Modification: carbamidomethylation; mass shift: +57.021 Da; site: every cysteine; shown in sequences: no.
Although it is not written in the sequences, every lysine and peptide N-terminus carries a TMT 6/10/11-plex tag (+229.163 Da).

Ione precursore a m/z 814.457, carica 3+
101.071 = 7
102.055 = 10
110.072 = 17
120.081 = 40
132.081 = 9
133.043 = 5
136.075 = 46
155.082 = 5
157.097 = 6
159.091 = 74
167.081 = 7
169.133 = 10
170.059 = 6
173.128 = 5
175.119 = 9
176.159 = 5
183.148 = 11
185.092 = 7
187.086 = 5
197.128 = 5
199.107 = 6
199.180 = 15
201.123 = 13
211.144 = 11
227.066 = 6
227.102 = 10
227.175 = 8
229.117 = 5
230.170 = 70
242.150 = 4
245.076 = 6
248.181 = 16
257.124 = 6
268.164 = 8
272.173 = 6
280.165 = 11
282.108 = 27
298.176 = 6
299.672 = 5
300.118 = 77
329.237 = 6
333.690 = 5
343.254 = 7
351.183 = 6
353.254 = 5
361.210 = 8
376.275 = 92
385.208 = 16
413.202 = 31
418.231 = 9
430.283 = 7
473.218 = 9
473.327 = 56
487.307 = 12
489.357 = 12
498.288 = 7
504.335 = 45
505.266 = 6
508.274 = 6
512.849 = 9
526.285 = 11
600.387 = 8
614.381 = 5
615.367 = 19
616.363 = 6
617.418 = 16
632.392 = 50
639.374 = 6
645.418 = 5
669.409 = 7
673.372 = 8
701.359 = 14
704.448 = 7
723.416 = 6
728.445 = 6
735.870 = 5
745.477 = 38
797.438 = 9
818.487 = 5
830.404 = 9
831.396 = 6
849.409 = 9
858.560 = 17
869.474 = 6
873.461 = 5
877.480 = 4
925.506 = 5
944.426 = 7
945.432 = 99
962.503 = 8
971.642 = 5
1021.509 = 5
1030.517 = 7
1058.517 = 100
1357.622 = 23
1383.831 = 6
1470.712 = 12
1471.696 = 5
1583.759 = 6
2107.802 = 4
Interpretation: MGPWEDIPSDLLLLQQK
Confidence in the match: high
Calculated monoisotopic mass: 2440.3442 Da | Backbone bonds with an ion: 13 of 16 | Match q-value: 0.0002 | Neutral mass: 2440.349 Da
Ions assigned:
- 1058.517: b7
- 945.432: b6
- 376.275: y1
- 300.118: internal PSD
- 159.091: W immonium
- 230.170: cleaved tag
- 632.392: y3
- 504.335: y2
- 745.477: y4
- 413.202: internal DIPS
- 282.108: internal PSD-H2O
- 1357.622: b10
- 615.367: y3-NH3
- 858.560: y5
- 199.180: internal LL-CO
- 701.359: b4
- 201.123: internal DI-CO
- 487.307: y2-NH3
- 1470.712: b11
- 526.285: internal PSDLL
- 211.144: internal IP
- 183.148: internal IP-CO
- 280.165: internal IPS-H2O
- 102.055: E immonium
- 418.231: b2
- 830.404: b5
- 227.175: internal LL
- 673.372: a4
- 361.210: b1
- 167.081: internal PS-H2O
- 1030.517: a7
- 185.092: internal PS
- 101.071: Q immonium
- 298.176: internal IPS
- 157.097: internal PS-CO
- 245.076: internal ED
- 227.066: internal ED-H2O
- 1383.831: y10
- 728.445: y4-NH3
- 639.374: internal PSDLLL
- 257.124: internal QQ
- 229.117: internal DI
- 614.381: y3-H2O
- 155.082: internal GP
- 971.642: y6
- 242.150: internal LQ

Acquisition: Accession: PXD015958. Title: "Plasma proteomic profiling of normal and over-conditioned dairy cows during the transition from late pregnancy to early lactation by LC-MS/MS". Sample from Bos taurus. The sample: strain: Holstein; material: blood plasma. Cleaved with trypsin. The data come from Q Exactive Plus.